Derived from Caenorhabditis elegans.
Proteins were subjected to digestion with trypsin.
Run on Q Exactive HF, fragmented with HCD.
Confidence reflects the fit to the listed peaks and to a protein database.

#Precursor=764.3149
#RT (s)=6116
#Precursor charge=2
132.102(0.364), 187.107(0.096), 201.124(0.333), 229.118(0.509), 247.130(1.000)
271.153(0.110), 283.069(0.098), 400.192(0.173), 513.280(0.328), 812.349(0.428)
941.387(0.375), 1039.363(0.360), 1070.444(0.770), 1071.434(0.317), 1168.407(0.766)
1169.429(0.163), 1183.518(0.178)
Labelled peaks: y1 +L (132.102), y2 +D (247.130), b2 +RN (271.153), b3 +E (400.192), b4 +L (513.280), b8 (1039.363), b9 +E (1168.407), y2-H2O (229.118), b7-H3PO4 (812.349), b8-H3PO4 (941.387), b9-H3PO4 (1070.444), b10-H3PO4 (1183.518)
Sequence: RNELDS(ph)DEELDL 99%
PTMs: phosphorylation on S6 | Elemental formula: C58H95N16O30P | Monoisotopic mass: 1526.6138 Da | Error: +1.0 ppm | Bond coverage: 7 of 11 | Species: Caenorhabditis elegans | Neutral mass: 1526.615 Da